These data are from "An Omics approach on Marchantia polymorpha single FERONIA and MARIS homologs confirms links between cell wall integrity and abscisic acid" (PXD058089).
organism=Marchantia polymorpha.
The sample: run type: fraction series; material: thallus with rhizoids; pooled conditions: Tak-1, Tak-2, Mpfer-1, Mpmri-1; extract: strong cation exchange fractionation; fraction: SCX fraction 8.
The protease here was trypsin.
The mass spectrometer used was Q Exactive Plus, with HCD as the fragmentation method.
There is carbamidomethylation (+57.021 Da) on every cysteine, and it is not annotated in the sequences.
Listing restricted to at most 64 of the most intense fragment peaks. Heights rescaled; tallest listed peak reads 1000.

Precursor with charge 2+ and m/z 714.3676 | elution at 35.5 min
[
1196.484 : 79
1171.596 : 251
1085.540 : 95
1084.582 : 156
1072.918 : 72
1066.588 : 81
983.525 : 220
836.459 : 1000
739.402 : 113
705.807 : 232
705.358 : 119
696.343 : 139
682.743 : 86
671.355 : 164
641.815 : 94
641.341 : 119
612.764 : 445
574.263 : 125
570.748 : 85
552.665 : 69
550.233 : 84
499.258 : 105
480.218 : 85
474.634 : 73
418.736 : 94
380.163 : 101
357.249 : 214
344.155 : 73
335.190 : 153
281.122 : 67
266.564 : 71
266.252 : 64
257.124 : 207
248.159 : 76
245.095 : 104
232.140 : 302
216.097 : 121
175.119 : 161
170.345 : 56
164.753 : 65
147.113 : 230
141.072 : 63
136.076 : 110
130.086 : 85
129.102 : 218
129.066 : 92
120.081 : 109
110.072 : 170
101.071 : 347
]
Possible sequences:
1. AGQSTFPGHSTPIK (confidence 99%)
Modifications: none; Precursor error: +0.1 ppm; Explained intensity: 57%; Backbone bonds with an ion: 8 of 13; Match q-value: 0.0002; Source protein: Amine oxidase domain-containing protein (AXG93_4201s1120, A0A176WD60); Taxon: Marchantia polymorpha; Neutral mass: 1426.721 Da; Order not shown by the fragments: A1-G2, G8-T11, P12-I13
Explained peaks: {"a2": 101.071, "immonium H": 110.072, "immonium F": 120.081, "b2": 129.066, "y1-H2O": 129.102, "y1-NH3": 130.086, "y1": 147.113, "internal-QS": 216.097, "b3": 257.124, "b4": 344.155, "y3": 357.249, "y8++": 418.736, "internal-PGHST": 480.218, "b6-H2O": 574.263, "y12-H2O++": 641.341, "y12-NH3++": 641.815, "precursor-H2O++": 705.358, "y7": 739.402, "y8": 836.459, "y9": 983.525, "y10": 1084.582, "y11": 1171.596}